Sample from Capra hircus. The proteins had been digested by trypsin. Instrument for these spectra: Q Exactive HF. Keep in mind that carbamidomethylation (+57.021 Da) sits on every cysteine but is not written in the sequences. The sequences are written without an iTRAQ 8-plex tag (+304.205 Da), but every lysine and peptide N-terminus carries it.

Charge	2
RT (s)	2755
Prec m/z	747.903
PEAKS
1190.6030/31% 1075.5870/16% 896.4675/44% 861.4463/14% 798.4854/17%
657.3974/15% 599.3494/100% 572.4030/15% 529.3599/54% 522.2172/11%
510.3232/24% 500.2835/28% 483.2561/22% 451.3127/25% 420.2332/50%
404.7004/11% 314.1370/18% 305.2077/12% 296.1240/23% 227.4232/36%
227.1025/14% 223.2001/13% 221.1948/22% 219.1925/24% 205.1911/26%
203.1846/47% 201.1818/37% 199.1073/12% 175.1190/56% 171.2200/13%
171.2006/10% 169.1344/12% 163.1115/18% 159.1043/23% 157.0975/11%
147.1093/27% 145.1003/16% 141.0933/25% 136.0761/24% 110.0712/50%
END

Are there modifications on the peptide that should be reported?
No modifications to list.

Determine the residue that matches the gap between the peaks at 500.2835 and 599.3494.
The gap equals 99.0659 and corresponds to valine (V), which has a residue mass of 99.0684.

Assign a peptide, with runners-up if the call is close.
{"DTIFDVPVER": 0.99}

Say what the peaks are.
599.3494 -> y(5) | 175.1190 -> y(1) | 896.4675 -> b(5) | 500.2835 -> y(4) | 483.2561 -> y(4)-NH3 | 1075.5870 -> y(9) | 861.4463 -> y(7)

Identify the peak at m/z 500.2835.
It is y(4) at m/z 500.2835: the last 4 residues (PVER), charge 1+.